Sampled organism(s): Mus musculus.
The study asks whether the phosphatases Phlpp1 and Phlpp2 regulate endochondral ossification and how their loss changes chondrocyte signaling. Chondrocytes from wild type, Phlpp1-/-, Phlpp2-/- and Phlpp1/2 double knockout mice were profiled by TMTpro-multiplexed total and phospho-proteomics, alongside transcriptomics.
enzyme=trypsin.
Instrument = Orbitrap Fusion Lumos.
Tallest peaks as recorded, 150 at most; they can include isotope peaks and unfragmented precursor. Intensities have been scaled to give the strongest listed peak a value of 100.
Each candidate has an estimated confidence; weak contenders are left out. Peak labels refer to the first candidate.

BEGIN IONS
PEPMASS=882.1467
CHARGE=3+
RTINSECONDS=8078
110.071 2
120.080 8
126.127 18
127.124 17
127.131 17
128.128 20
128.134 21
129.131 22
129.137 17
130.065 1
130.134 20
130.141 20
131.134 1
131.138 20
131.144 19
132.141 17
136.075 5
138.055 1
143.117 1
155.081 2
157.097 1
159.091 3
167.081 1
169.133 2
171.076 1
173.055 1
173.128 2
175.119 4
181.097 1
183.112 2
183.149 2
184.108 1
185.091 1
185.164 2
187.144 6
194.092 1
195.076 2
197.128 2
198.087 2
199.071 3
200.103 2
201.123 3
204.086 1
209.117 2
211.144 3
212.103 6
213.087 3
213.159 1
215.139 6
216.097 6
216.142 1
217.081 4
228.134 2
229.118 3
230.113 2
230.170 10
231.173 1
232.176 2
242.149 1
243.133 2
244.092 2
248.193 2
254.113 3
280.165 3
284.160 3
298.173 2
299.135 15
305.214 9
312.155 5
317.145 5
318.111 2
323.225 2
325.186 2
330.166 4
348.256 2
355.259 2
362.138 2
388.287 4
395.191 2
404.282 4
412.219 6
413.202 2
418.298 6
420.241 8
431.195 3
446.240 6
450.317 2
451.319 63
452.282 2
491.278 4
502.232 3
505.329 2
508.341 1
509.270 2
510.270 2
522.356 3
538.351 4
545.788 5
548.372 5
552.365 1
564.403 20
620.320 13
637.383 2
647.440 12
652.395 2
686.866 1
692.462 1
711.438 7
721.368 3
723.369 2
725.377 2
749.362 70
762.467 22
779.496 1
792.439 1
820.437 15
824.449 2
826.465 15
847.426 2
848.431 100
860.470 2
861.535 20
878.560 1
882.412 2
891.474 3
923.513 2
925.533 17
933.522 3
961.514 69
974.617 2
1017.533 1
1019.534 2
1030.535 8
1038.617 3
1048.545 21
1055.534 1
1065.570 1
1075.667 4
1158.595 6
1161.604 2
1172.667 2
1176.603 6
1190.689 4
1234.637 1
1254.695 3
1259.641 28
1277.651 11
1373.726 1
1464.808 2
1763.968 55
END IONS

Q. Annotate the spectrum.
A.
m/z 451.319: y1 +K[TMTpro]
m/z 564.403: y2 +I
m/z 711.438: y3 +M[Oxidation]
m/z 826.465: y4 +D
m/z 925.533: y5 +V
m/z 1038.617: y6 +I
m/z 1254.695: y8 +DT
m/z 420.241: b1 +[TMTpro]-D
m/z 491.278: b2 +A
m/z 620.320: b3 +E
m/z 749.362: b4 +E
m/z 848.431: b5 +V
m/z 961.514: b6 +I
m/z 1048.545: b7 +S
m/z 1176.603: b8 +Q
m/z 1277.651: b9 +T
m/z 647.440: y3-CH4SO
m/z 762.467: y4-CH4SO
m/z 861.535: y5-CH4SO
m/z 974.617: y6-CH4SO
m/z 1075.667: y7-CH4SO
m/z 1190.689: y8-CH4SO
m/z 1030.535: b7-H2O
m/z 1158.595: b8-H2O
m/z 1259.641: b9-H2O
m/z 721.368: a4
m/z 820.437: a5
m/z 933.522: a6
m/z 173.128: IS-CO internal
m/z 183.112: IS-H2O internal
m/z 185.164: VI-CO internal
m/z 187.144: TI-CO internal
m/z 197.128: TI-H2O internal
m/z 198.087: SQ-H2O internal
m/z 199.071: DT-H2O internal
m/z 201.123: IS internal
m/z 212.103: QT-H2O internal
m/z 213.159: VI internal
m/z 215.139: TI internal
m/z 216.097: SQ internal
m/z 217.081: DT internal
m/z 229.118: EV internal
m/z 230.113: QT internal
m/z 299.135: SQT-H2O internal
m/z 312.155: TID-H2O internal
m/z 317.145: SQT internal
m/z 330.166: TID internal
m/z 362.138: VDM[Oxidation] internal
m/z 305.214: tag ion
m/z 126.127: reporter
m/z 127.124: reporter
m/z 127.131: reporter
m/z 128.128: reporter
m/z 128.134: reporter
m/z 129.131: reporter
m/z 129.137: reporter
m/z 130.134: reporter
m/z 130.141: reporter
m/z 131.134: reporter
m/z 131.138: reporter
m/z 131.144: reporter
m/z 132.141: reporter
m/z 216.142: TI internal iso1

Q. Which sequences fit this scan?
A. [TMTpro]-DAEEVISQTIDTIVDM[Oxidation]IK[TMTpro]
Confidence: almost certain
Other contenders: none